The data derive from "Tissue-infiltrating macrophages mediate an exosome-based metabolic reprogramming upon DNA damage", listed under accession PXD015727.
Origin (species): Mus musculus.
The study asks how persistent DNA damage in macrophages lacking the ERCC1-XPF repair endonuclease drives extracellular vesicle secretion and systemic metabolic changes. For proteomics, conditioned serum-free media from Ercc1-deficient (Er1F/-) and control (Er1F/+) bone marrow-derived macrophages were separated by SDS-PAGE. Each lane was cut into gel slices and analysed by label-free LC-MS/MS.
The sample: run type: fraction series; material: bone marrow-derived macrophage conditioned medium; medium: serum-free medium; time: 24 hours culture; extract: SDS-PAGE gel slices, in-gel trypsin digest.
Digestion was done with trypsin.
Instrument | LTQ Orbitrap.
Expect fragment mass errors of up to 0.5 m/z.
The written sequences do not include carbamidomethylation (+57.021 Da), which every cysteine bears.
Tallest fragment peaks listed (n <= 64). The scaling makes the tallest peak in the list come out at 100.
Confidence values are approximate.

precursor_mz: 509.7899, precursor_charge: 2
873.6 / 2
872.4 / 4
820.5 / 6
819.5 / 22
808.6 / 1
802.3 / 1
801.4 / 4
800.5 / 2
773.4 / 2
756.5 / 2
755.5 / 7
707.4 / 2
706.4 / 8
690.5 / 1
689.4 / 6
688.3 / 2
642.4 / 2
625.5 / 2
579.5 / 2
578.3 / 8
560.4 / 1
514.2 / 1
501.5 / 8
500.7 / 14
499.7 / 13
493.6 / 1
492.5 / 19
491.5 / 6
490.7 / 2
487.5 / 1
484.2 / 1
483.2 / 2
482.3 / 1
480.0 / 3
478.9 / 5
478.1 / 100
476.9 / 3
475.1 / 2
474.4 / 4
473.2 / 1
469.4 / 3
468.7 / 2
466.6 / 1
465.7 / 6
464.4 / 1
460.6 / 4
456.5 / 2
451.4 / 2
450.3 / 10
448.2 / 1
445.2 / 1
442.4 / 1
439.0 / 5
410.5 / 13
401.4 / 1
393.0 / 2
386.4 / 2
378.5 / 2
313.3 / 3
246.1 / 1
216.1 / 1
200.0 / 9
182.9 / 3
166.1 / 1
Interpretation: AQLQKGM(+15.99)VK
Estimated probability: 0.99
Modified residues: oxidation on M7; Elemental formula: C43H79N13O13S; Intensity explained: 35%; Neutral mass: 1017.565 Da; Order not fixed by the main ion series: G6-V8
Fragment ions:
b2-NH3 182.9
b2 200.0
b3 313.3
y7++ 410.5
y4 450.3
y4 13C 451.4
y8++ 474.4
precursor-H2O++ 500.7
y5 578.3
y6-NH3 689.4
y6-NH3 13C 690.5
y6 706.4
y6 13C 707.4
y7-H2O 801.4
y7-H2O 13C 802.3
y7 819.5
y7 13C 820.5
b8 872.4
b8 13C 873.6